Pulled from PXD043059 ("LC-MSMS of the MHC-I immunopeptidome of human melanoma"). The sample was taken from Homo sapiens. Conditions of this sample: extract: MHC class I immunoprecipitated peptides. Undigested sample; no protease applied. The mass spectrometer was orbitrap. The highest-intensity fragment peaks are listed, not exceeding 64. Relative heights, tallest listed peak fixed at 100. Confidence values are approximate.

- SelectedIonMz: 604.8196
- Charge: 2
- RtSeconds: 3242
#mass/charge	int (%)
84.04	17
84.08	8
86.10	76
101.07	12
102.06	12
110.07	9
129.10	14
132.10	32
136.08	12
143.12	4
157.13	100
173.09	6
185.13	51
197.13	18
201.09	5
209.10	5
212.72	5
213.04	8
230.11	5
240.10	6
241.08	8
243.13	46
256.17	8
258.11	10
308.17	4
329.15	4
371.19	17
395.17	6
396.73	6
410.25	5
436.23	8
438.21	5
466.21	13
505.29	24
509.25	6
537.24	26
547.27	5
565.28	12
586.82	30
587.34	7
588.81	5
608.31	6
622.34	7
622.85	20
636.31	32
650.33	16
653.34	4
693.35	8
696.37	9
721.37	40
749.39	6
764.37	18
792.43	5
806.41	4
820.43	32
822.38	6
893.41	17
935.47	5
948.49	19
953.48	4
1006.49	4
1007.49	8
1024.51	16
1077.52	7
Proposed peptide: ALAEQHAVQEL - 0.99
Modifications: none; Formula: C52H85N15O18; Theoretical neutral mass: 1207.6197 Da; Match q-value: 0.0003; Protein: Rho-related BTB domain-containing protein 1 (RHOBTB1, O94844); Location: 573-583; Species: Homo sapiens
Fragment annotation:
m/z 84.04: imm(E-H2O)
m/z 86.10: imm(L/I)
m/z 101.07: imm(Q)
m/z 102.06: imm(E)
m/z 110.07: imm(H)
m/z 132.10: y1
m/z 157.13: a2
m/z 173.09: internal-AE-CO
m/z 185.13: b2
m/z 201.09: internal-AE
m/z 209.10: internal-HA
m/z 230.11: internal-EQ-CO
m/z 240.10: internal-EQ-H2O
m/z 243.13: y2-H2O
m/z 256.17: b3
m/z 258.11: internal-EQ
m/z 308.17: internal-HAV
m/z 371.19: y3-H2O
m/z 395.17: internal-EQH
m/z 436.23: internal-QHAV
m/z 466.21: internal-AEQH
m/z 622.34: a6
m/z 650.33: b6
m/z 696.37: y6
m/z 721.37: b7
m/z 792.43: a8
m/z 820.43: b8
m/z 948.49: b9
m/z 953.48: y8
m/z 1006.49: y9-H2O
m/z 1007.49: y9-NH3
m/z 1024.51: y9